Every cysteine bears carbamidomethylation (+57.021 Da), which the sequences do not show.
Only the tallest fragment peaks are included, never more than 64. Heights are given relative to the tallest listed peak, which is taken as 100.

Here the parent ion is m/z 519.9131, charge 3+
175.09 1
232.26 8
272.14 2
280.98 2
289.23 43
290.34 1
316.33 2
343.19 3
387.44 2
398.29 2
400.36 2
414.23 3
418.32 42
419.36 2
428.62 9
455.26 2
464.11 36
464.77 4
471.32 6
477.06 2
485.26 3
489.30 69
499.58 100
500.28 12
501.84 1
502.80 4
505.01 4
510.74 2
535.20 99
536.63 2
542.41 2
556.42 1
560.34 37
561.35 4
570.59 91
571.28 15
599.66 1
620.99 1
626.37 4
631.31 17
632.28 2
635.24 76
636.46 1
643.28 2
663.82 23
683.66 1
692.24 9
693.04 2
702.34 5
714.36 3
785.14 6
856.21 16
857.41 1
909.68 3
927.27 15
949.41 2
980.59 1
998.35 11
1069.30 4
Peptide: GPGGESSAAAAAAAAEGGR, probability 99%
Modified residues: none
Calculated monoisotopic mass: 1556.7179 Da
Precursor error: -0.3 ppm
Share of listed intensity explained: 89%
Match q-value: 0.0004
Taxon: Trichonephila clavipes
Observed mass: 1556.717 Da
Residues whose order the peaks leave open: G1-S6, S7-A9
Ion assignments: {"232.26": "y2", "289.23": "y3", "418.32": "y4", "489.30": "y5", "560.34": "y6", "631.31": "y7", "387.44": "y9++", "485.26": "b6", "714.36": "b9", "785.14": "b10", "856.21": "b11", "428.62": "b11++", "927.27": "b12", "464.11": "b12++", "998.35": "b13", "499.58": "b13++", "1069.30": "b14", "535.20": "b14++", "570.59": "b15++", "635.24": "b16++", "663.82": "b17++", "692.24": "b18++", "272.14": "y3-NH3", "471.32": "y5-H2O", "419.36": "y4 isotope", "561.35": "y6 isotope", "632.28": "y7 isotope", "857.41": "b11 isotope"}

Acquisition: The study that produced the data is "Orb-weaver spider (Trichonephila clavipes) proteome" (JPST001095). The sample analysed here came from Trichonephila clavipes. Recorded for this sample: material: dragline silk. Protease: trypsin. Recorded on LTQ Orbitrap. Fragment masses are of low resolution, good to about 0.5 m/z.